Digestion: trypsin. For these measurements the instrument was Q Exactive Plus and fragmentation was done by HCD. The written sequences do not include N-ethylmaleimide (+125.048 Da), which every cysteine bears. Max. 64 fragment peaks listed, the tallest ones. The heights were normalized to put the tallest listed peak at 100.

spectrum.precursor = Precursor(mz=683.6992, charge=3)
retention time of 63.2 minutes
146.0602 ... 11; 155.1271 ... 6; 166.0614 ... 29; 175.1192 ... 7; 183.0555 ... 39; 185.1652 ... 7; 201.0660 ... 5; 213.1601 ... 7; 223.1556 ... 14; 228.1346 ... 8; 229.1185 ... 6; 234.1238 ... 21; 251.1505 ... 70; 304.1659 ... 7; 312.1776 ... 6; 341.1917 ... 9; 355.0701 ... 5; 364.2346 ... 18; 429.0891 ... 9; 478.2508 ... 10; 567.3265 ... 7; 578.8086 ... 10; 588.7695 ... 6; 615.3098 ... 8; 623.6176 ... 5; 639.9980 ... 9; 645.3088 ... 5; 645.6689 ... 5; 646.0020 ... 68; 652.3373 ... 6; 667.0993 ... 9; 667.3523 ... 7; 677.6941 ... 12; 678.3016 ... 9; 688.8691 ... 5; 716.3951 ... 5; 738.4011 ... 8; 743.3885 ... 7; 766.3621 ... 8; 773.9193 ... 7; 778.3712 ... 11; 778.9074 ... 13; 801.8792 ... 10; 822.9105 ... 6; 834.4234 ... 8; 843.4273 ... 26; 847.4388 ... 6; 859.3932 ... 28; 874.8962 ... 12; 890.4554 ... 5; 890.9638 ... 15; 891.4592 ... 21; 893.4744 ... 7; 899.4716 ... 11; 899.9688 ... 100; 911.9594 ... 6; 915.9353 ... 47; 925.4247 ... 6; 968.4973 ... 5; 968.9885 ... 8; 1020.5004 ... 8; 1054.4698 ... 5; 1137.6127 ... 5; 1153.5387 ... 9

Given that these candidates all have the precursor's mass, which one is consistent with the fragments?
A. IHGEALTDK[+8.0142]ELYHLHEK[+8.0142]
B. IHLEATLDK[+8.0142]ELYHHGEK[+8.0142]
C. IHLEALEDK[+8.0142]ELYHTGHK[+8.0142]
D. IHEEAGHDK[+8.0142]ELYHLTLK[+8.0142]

B; IHLEATLDK[+8.0142]ELYHHGEK[+8.0142]. Count the b and y ions that match: 5 for A, 16 for B, 8 for C and 4 for D.

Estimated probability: 99%
Assignments:
ion	m/z
y1	155.1271
y3	341.1917
y4	478.2508
y5	615.3098
y6	778.3712
y7	891.4592
y8	1020.5004
y9^2	578.8086
y12^2	743.3885
y13^2	778.9074
y14^2	843.4273
y15^2	899.9688
y16^2	968.4973
y16^3	646.0020
b2	251.1505
b3	364.2346
b8	893.4744
y14-18^2	834.4234
y15-18^2	890.9638
a2	223.1556
prec-18^3	677.6941
int LD	229.1185